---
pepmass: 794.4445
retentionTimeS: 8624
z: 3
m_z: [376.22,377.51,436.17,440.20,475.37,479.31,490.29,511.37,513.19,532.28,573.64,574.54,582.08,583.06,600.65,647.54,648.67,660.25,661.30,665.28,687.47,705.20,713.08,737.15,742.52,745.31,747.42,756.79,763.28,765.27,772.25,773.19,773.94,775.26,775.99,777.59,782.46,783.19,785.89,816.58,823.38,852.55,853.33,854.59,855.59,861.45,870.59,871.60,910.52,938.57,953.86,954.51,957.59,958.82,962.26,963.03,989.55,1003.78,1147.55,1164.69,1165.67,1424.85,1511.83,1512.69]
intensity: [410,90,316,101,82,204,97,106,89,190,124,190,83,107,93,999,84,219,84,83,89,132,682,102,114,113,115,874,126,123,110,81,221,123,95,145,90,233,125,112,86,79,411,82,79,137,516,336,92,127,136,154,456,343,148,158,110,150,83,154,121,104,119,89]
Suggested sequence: (+229.16)-SGTSIC(+57.02)DLTFLSPIQGVK(+229.16)
Estimated probability: 0.99
Mass error: +1.6 ppm
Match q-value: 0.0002
Protein's organism: Paratrimastix pyriformis
Observed mass: 2380.312 Da
Order taken from the database: S1-S4, I5-C6, D7-T9, F10-L11, P13-I14
Annotated peaks: y1 376.22 | y6(2+) 436.17 | y2 475.37 | y7(2+) 479.31 | y3 532.28 | b9(2+) 583.06 | b10-H2O(2+) 647.54 | y4 or y10(2+) 660.25 | b11(2+) 713.08 | b12-H2O(2+) 747.42 | b12(2+) 756.79 | y12(2+) 773.94 | b14(2+) 861.45 | y6 870.59 | y6 isotope 871.60 | y14(2+) 910.52 | b16(2+) or y15(2+) 953.86 | y7 957.59 | b17(2+) 1003.78 | b9 1164.69 | b9 isotope 1165.67 | b11 1424.85 | b12 1511.83 | b12 isotope 1512.69

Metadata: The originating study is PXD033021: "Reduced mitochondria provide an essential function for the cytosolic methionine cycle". Derived from Paratrimastix pyriformis. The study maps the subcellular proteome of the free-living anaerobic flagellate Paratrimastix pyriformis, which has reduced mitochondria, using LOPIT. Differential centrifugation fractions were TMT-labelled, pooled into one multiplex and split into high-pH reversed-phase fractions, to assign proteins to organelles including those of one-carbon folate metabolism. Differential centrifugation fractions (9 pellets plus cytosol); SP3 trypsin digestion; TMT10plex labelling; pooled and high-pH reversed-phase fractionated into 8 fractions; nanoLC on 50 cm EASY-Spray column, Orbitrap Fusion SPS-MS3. The sample: material: cells; tmt channels: differential centrifugation subcellular fractions (LOPIT). Digest: trypsin. Data were collected with CID fragmentation on Orbitrap Fusion. Fragment masses are of low resolution, good to about 0.5 m/z.